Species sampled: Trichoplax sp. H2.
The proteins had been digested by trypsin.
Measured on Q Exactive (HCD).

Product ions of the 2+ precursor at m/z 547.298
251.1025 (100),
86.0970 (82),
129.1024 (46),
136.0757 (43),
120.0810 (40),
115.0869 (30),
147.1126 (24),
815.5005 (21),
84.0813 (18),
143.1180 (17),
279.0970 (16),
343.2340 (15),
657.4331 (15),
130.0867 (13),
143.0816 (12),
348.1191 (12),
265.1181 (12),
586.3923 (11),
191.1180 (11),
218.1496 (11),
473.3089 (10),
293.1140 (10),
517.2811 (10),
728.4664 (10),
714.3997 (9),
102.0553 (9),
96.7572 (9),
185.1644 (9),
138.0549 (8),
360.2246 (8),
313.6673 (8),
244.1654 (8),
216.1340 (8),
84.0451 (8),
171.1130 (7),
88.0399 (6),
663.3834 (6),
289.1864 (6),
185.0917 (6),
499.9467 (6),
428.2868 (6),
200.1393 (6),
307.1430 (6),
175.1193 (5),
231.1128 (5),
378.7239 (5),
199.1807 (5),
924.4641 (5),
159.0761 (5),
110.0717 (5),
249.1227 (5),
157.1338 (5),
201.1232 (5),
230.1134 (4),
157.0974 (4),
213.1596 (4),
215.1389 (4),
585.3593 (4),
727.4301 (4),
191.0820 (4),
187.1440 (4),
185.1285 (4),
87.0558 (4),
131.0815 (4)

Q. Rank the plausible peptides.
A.
1. DYSAAIIAAAK (confidence 0.99)

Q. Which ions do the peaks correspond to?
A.
mz,ion
147.1126,y1
218.1496,y2
289.1864,y3
360.2246,y4
473.3089,y5
586.3923,y6
657.4331,y7
728.4664,y8
815.5005,y9
279.0970,b2
129.1024,y1-H2O
130.0867,y1-NH3
200.1393,y2-H2O
201.1232,y2-NH3
348.1191,b3-H2O
88.0399,a1
251.1025,a2
115.0869,internal-AA-CO
131.0815,internal-SA-CO
143.0816,internal-AA
157.1338,internal-AI-CO
159.0761,internal-SA
185.1285,internal-AI
230.1134,internal-SAA
84.0813,immonium K-NH3
86.0970,immonium L/I
136.0757,immonium Y

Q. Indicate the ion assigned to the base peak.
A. Peak at m/z 251.1025, assigned a2: the first 2 residues (DY), charge 1+, minus CO.